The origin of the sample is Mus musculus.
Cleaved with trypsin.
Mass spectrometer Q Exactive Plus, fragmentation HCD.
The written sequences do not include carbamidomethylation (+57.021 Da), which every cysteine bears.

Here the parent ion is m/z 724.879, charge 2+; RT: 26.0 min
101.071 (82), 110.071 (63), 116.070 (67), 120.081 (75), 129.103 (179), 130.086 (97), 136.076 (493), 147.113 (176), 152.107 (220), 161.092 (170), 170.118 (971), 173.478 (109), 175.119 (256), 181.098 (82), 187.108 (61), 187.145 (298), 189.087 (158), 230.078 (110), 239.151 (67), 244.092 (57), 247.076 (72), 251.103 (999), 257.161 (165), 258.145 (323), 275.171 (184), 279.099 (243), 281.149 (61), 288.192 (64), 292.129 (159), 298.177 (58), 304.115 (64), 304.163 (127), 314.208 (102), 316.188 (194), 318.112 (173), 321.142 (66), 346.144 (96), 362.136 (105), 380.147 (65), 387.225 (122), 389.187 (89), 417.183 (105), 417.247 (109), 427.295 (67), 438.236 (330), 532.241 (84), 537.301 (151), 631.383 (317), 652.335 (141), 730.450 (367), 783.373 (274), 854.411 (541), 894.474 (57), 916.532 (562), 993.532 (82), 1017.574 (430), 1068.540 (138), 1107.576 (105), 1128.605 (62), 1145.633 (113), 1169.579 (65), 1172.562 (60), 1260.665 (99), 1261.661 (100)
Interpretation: TSDQTWVK(hib)LER, probability 0.90
Modified residues: hydroxyisobutyrylation on K8
Molecular formula: C63H101N17O22
Explained intensity: 26%
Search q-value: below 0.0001
Protein match: Cytoplasmic dynein 1 heavy chain 1 (Dync1h1, Q9JHU4)
Residues: 2693-2703
Peak identities: 101.07 [immonium Q]; 161.09 [a2]; 175.12 [y1]; 189.09 [b2]; 304.12 [b3]; 304.16 [y2]; 417.25 [y3]; 427.30 [int. VK(hib)L]; 631.38 [y4]; 730.45 [y5]; 916.53 [y6]; 1017.57 [y7]; 1128.61 [y8-NH3]; 1145.63 [y8]; 1260.67 [y9]; 1261.66 [y9 isotope]